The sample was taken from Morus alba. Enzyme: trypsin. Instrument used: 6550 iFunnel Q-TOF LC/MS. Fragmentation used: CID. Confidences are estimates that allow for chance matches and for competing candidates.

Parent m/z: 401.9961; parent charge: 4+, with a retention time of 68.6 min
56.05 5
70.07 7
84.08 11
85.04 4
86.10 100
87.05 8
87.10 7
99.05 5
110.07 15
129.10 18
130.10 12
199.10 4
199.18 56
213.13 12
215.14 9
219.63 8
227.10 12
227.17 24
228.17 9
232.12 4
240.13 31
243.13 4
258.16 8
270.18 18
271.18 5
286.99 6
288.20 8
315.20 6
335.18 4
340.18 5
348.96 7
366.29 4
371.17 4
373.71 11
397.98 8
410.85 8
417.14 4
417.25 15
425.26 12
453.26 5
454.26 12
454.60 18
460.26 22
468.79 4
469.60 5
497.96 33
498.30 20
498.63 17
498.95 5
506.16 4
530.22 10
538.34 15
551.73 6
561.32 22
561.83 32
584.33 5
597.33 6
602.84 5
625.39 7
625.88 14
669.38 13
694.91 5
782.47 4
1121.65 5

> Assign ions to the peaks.
- 70.07: Imm-P
- 84.08: Imm-K-NH3
- 86.10: Imm-L/I
- 110.07: Imm-H
- 199.18: a2
- 215.14: internal-IE-CO
- 227.10: internal-PE
- 227.17: b2
- 243.13: internal-IE
- 271.18: y2-NH3
- 288.20: y2
- 417.25: y10^3+
- 425.26: y3
- 453.26: internal-PELL
- 460.26: y11^3+
- 468.79: b8^2+
- 497.96: y12^3+
- 538.34: y4
- 561.32: y9^2+
- 669.38: y5
- 782.47: y6
- 1121.65: y9

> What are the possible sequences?
LIEKPELLMLHLR
Probability correct: 0.99